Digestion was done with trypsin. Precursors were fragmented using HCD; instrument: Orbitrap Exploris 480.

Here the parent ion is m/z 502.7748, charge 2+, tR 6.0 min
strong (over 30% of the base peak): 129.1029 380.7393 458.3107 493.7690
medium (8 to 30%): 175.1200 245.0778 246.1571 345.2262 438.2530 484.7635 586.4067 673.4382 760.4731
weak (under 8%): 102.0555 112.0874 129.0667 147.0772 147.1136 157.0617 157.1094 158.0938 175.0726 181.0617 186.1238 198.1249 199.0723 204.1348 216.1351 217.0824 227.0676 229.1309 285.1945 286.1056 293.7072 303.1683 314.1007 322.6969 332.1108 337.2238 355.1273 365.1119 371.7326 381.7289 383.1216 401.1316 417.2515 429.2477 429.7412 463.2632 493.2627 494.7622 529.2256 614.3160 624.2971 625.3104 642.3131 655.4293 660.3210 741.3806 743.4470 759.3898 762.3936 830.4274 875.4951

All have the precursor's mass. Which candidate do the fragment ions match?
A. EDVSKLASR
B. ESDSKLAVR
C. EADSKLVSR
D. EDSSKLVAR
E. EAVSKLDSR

Answer: D, EDSSKLVAR.

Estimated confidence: 99%
Fragment ions:
| m/z | ion |
|---|---|
| 175.1200 | y1 |
| 246.1571 | y2 |
| 345.2262 | y3 |
| 458.3107 | y4 |
| 586.4067 | y5 |
| 293.7072 | y5²⁺ |
| 673.4382 | y6 |
| 337.2238 | y6²⁺ |
| 760.4731 | y7 |
| 380.7393 | y7²⁺ |
| 875.4951 | y8 |
| 438.2530 | y8²⁺ |
| 245.0778 | b2 |
| 332.1108 | b3 |
| 660.3210 | b6 |
| 759.3898 | b7 |
| 830.4274 | b8 |
| 157.1094 | y1-H2O |
| 158.0938 | y1-NH3 |
| 229.1309 | y2-NH3 |
| 285.1945 | y5-NH3²⁺ |
| 655.4293 | y6-H2O |
| 743.4470 | y7-NH3 |
| 371.7326 | y7-H2O²⁺ |
| 429.2477 | y8-H2O²⁺ |
| 429.7412 | y8-NH3²⁺ |
| 227.0676 | b2-H2O |
| 314.1007 | b3-H2O |
| 401.1316 | b4-H2O |
| 529.2256 | b5-H2O |
| 642.3131 | b6-H2O |
| 741.3806 | b7-H2O |
| 102.0555 | a1 |
| 217.0824 | a2 |
| 493.7690 | precursor-H2O²⁺ |
| 147.0772 | internal SS-CO |
| 157.0617 | internal SS-H2O |
| 175.0726 | internal SS |
| 198.1249 | internal SK-H2O |
| 216.1351 | internal SK |
| 303.1683 | internal SSK |
| 112.0874 | R-NH3 immonium |